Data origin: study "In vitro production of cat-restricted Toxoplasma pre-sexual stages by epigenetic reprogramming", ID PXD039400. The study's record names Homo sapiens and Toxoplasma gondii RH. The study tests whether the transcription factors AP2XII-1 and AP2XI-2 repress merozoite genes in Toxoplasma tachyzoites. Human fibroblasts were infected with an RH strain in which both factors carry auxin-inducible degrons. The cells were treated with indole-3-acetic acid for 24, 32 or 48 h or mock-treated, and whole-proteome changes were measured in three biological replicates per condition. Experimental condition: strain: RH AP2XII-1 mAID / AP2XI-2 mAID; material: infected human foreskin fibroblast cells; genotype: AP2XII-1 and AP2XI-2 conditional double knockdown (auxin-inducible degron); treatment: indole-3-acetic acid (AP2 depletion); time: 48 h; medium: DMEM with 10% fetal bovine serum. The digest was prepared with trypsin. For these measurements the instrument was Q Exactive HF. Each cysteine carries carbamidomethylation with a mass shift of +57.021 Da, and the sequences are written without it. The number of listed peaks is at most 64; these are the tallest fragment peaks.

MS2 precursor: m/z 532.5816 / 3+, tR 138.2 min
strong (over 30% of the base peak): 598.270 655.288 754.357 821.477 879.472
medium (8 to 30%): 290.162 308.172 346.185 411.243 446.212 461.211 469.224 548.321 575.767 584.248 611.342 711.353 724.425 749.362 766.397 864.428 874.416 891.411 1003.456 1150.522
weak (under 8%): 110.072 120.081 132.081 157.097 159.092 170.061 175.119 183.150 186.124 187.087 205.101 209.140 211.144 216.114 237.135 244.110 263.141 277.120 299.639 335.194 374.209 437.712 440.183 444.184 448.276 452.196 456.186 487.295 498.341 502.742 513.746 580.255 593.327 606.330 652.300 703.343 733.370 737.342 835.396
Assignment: TMNVFEYIHN[Deamidated]GGGR
Confidence: high, 99%
Other candidates: none in contention
Modified residues: deamidation on N10
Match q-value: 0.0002
From protein: Hyaluronan/mRNA-binding family protein (BN1205_058780, A0A0F7UUM4)
Protein's organism: Toxoplasma gondii
Observed mass: 1594.723 Da
Marked peaks: 598.270 y(6), 1150.522 y(10), 461.211 y(5), 1003.456 y(9), 446.212 b(4), 711.353 y(7), 874.416 y(8), 346.185 y(4), 575.767 y(10)^2, 110.072 immonium H, 175.119 y(1), 205.101 a(2), 299.639 y(6)^2, 437.712 y(8)^2, 440.183 internal FEY, 120.081 immonium F, 444.184 y(5)-NH3